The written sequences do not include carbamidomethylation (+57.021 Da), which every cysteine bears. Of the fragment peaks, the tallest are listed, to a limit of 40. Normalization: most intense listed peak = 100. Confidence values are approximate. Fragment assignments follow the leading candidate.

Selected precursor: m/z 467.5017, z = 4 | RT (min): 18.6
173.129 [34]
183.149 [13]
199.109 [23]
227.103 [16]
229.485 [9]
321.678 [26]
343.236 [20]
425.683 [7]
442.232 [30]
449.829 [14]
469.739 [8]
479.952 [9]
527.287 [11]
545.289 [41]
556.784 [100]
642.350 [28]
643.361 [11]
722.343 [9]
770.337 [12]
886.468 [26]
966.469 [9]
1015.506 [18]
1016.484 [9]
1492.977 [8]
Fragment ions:
m/z 343.236: y3 +PVK
m/z 886.468: y8
m/z 1015.506: y9 +E
m/z 556.784: y10 2+ +P
m/z 642.350: b6
m/z 321.678: b6 2+
m/z 527.287: b5-H2O
m/z 173.129: a2
m/z 199.109: internal EP-CO
m/z 227.103: internal EP
m/z 442.232: internal KSEP
Putative peptide: SLKSEPIPEDDKNAPVK
Confidence: 0.90
Chemical formula: C81H135N21O29; Monoisotopic mass: 1865.9735 Da; Precursor error: +2.3 ppm; Matched intensity: 67%; Bonds covered: 5 of 16; Observed mass: 1865.978 Da; Order not shown by the fragments: S1-P6, D10-A14, P15-K17

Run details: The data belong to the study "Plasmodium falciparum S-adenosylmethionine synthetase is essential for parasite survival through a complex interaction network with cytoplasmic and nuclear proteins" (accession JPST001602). Recorded for this sample: organism: Plasmodium falciparum; strain: NF54; extract: streptavidin pull-down of biotinylated proteins; method: nanoLC-MS/MS Orbitrap Exploris 480 DDA positive mode. Proteins were subjected to digestion with trypsin. Peptides were fragmented with HCD.